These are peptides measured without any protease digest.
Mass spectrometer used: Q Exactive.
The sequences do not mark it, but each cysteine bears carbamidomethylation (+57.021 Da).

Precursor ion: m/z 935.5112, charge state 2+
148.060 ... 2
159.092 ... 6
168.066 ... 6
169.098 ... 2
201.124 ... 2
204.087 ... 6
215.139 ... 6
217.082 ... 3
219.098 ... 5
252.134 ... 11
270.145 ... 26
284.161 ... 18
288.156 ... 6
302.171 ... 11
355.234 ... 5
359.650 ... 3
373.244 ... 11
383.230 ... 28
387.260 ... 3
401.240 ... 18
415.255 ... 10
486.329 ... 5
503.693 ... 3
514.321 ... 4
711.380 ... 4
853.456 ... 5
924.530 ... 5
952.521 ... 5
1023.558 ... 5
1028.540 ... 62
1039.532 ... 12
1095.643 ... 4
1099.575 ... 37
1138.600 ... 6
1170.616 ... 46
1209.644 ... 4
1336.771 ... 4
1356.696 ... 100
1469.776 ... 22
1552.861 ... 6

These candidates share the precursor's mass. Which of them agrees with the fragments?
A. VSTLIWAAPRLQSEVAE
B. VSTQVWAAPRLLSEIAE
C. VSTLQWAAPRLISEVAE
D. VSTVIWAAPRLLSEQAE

A, which is VSTLIWAAPRLQSEVAE. Series b and y, matched ions: 13 for A, 3 for B, 7 for C and 3 for D.

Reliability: 99%
Ion assignments: 148.06 is y1; 159.09 is Imm-W; 169.10 is b2-H2O; 215.14 is TL internal; 217.08 is SE internal; 219.10 is y2; 270.15 is b3-H2O; 284.16 is STL-H2O internal; 288.16 is b3; 302.17 is STL internal; 373.24 is a4; 383.23 is b4-H2O; 401.24 is b4; 415.26 is STLI internal; 486.33 is a5; 514.32 is b5; 711.38 is PRLQSE internal; 853.46 is b16-NH3(2+); 1028.54 is y9; 1095.64 is b10; 1099.58 is y10; 1170.62 is y11; 1336.77 is b12; 1356.70 is y12; 1469.78 is y13; 1552.86 is b14